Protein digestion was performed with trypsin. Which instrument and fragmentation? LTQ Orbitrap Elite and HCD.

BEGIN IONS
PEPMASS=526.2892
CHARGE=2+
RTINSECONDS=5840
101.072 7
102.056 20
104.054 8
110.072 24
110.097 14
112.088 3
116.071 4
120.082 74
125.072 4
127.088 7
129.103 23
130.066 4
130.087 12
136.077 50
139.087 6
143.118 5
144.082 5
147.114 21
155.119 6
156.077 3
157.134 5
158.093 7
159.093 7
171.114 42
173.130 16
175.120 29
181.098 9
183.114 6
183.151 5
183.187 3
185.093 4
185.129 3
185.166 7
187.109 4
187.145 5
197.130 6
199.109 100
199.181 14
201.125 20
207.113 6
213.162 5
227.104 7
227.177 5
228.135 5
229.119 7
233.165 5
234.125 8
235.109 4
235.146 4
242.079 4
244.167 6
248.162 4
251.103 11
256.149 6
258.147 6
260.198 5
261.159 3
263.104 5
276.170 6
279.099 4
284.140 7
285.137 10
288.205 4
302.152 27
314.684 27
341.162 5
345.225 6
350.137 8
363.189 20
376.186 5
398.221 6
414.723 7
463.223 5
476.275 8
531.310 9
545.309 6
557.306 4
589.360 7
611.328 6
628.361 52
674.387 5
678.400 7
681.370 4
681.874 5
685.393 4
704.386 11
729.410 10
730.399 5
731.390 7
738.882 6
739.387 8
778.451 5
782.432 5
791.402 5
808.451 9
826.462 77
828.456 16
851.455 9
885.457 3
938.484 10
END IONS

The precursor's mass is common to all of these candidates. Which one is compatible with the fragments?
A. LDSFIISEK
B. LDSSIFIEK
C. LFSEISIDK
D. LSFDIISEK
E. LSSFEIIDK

Choose D, LSFDIISEK.

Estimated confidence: 99%
Marked peaks:
m/z 147.114: y1
m/z 363.189: y3
m/z 476.275: y4
m/z 589.360: y5
m/z 704.386: y6
m/z 851.455: y7
m/z 938.484: y8
m/z 201.125: b2
m/z 463.223: b4
m/z 129.103: y1-H2O
m/z 130.087: y1-NH3
m/z 258.147: y2-H2O
m/z 183.114: b2-H2O
m/z 173.130: a2
m/z 102.056: imm. E
m/z 120.082: imm. F